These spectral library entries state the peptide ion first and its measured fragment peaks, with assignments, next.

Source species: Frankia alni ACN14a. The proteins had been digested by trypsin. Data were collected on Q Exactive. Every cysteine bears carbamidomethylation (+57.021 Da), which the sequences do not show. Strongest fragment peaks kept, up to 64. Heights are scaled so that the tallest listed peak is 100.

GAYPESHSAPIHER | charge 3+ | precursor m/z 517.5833
(110.072,7) imm H
(119.050,2)
(129.066,6) b2
(136.076,100) imm Y
(141.102,4) int. AP-CO
(157.061,2)
(169.097,7) int. AP
(175.072,2)
(175.119,10) y1
(197.103,2) int. SH-CO
(199.109,5) int. PE-CO
(221.114,2) y3++
(225.099,8) int. SH
(227.103,6) int. PE
(247.107,2)
(269.617,1)
(292.129,2) b3
(296.129,2)
(304.159,3) y2
(314.134,4) int. PES
(326.182,8) y5++
(329.180,2)
(336.165,1)
(336.674,2)
(382.132,2)
(416.721,5)
(420.542,11) y11+++
(423.194,2)
(433.179,2)
(441.221,6) y3
(451.195,3) int. PESH
(464.737,1) y8-H2O++
(473.747,6) y8++
(504.252,2)
(508.258,4) y9-H2O++
(520.220,1)
(538.221,2)
(554.304,3) y4
(572.780,4) y10-H2O++
(573.268,2) y10-NH3++
(581.786,3) y10++
(582.278,2)
(591.248,3)
(609.265,4) int. PESHSA
(612.297,3)
(621.307,7) y11-H2O++
(630.311,34) y11++
(634.324,2) y5-NH3
(651.357,22) y5
(664.340,10)
(711.844,6) y12++
(722.396,10) y6
(735.370,2)
(791.400,2)
(809.428,22) y7
(832.412,2)
(946.483,5) y8
(947.472,2)
(1033.516,5) y9
(1034.504,3)
(1162.542,2)
Certainty: 99%

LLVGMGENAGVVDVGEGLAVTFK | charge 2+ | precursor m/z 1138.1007
(175.119,15)
(199.181,23) a2
(226.118,10)
(227.175,37) b2
(244.128,8)
(256.167,8) int. GVV
(265.191,7)
(270.181,9) int. LVG
(276.168,6)
(294.181,16) y2
(302.154,7)
(327.204,7) int. AGVV
(339.203,14)
(357.214,9)
(383.273,8)
(395.227,38) y3
(401.217,8)
(410.240,19)
(428.255,12)
(438.308,8)
(481.277,23)
(494.298,22) y4
(499.288,21)
(523.325,12)
(560.209,12)
(565.337,23) y5
(570.324,6)
(594.362,15)
(612.376,10)
(659.283,7)
(699.273,8)
(722.420,19)
(735.442,26) y7
(741.379,10)
(837.449,14)
(840.449,8)
(864.488,8) y8
(885.460,12) b9
(897.463,7)
(921.504,49) y9
(923.492,7)
(942.484,7)
(1020.573,33) y10
(1135.600,45) y11
(1209.578,19)
(1210.578,21)
(1234.669,58) y12
(1333.742,11) y13
(1339.625,11)
(1390.759,50) y14
(1461.792,19) y15
(1534.746,26)
(1535.744,64)
(1574.741,7)
(1575.829,17) y16
(1591.766,41)
(1592.764,100)
(1662.804,20)
(1663.802,55)
(1761.906,20) y18
(1776.885,16)
(1847.934,12)
(1848.897,8)
(1949.974,9) y20
Certainty: 99%

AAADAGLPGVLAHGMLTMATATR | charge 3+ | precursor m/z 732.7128
(155.082,8) int. PG
(169.097,8)
(175.119,6) y1
(185.165,3)
(187.071,6) int. AD
(214.119,8) b3
(226.155,5)
(242.150,8)
(244.093,9) int. DAG
(254.150,16) int. PGV
(258.109,14) int. AAD
(270.109,3)
(297.120,3)
(315.131,7) int. ADAG
(325.187,3) int. GLPG
(329.145,16) b4
(339.242,4)
(341.145,6)
(355.160,4)
(357.179,3) int. DAGL
(367.235,9) int. LPGV
(386.167,4)
(400.220,4)
(410.276,5)
(428.214,5)
(438.271,9) int. PGVLA
(448.254,3) y4
(457.203,5) b6
(499.251,6)
(519.289,4) y5
(547.341,4)
(570.290,3) b7
(575.335,10)
(595.295,11) y11++
(630.815,4) y12++
(632.351,4)
(650.330,5) y6
(687.356,7) y13++
(689.327,12)
(736.889,3) y14++
(751.379,9) y7
(763.390,3)
(765.400,5) y15++
(790.374,6)
(803.392,3)
(804.921,6) y16-H2O++
(813.927,100) y16++
(843.396,3)
(861.415,11)
(864.461,10) y8
(870.469,6) y17++
(898.979,13) y18++
(934.505,8) y19++
(960.488,4)
(992.011,6) y20++
(995.501,7) y9
(1027.527,4) y21++
(1052.524,43) y10
(1068.608,4)
(1189.582,36) y11
(1260.621,21) y12
(1373.707,13) y13
(1529.792,3) y15
(1626.850,8) y16
Certainty: 99%

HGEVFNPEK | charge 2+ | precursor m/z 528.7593
(84.082,13) imm K-NH3
(86.097,4)
(87.056,6) imm N
(104.053,3)
(110.072,100) imm H
(112.087,1)
(115.087,2)
(120.081,7) imm F
(129.102,22) y1-H2O
(130.087,17) y1-NH3
(138.066,5)
(147.113,32) y1
(167.094,5) a2
(175.119,7)
(187.071,3) int. GE
(195.088,31) b2
(199.108,13) int. PE-CO
(212.104,2) b4++
(227.103,18) int. PE
(240.134,2)
(247.079,3)
(255.145,6)
(258.145,7) y2-H2O
(262.119,5) int. FN
(272.171,2)
(276.155,7) y2
(285.636,2) b5++
(286.138,6) int. GEV
(288.202,2)
(306.120,8) b3-H2O
(324.130,14) b3
(337.187,4)
(342.659,5) b6++
(355.201,5) y3-H2O
(356.195,3)
(368.673,3)
(373.208,45) y3
(395.202,5) a4
(404.725,21)
(423.198,21) b4
(433.194,3)
(435.705,3)
(447.194,4) b8-NH3++
(470.225,4) y4-NH3
(485.282,2)
(487.252,7) y4
(502.229,1)
(519.755,5) parent-H2O++
(542.271,5) a5
(570.268,19) b5
(634.321,5) y5
(635.315,2)
(639.291,4)
(656.320,5) a6
(666.301,4) b6-H2O
(667.282,5) b6-NH3
(684.310,54) b6
(733.380,5) y6
(775.254,3)
(781.361,1) b7
(862.428,5) y7
(882.403,1)
(910.409,6) b8
(919.454,21) y8
Certainty: 99%

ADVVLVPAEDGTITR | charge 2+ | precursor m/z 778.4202
(110.072,6)
(120.081,3)
(129.103,6)
(133.043,4)
(136.076,7)
(141.102,5) int. PA-CO
(147.113,5)
(157.097,5)
(167.081,5)
(169.097,8) int. PA
(173.092,4)
(175.119,17) y1
(185.092,9)
(185.165,5) int. VL-CO
(201.123,11)
(213.160,8) int. VL
(226.119,3)
(228.134,5)
(229.117,7)
(247.074,3)
(254.113,12)
(272.124,4)
(286.140,22) b3
(299.171,7)
(300.155,5)
(312.227,6) int. VVL
(313.225,5)
(314.171,4) int. DVV
(357.214,7) a4
(385.208,19) b4
(399.224,11)
(422.717,5)
(453.271,4)
(470.301,5) a5
(484.275,4)
(496.274,4)
(498.293,21) b5
(512.807,6)
(513.308,14)
(519.277,10)
(547.321,14) y5
(612.320,6)
(654.835,8)
(662.349,4) y6
(706.388,4)
(755.915,3)
(772.353,7)
(791.426,4)
(804.396,3)
(862.460,5)
(895.464,7)
(919.548,7)
(940.454,9)
(941.479,12)
(942.457,6) y9-NH3
(959.480,100) y9
(963.461,4)
(973.546,16)
(1037.546,15)
(1058.548,19) y10
(1124.575,5)
(1144.622,11)
(1171.633,14) y11
(1211.622,4)
Certainty: 99%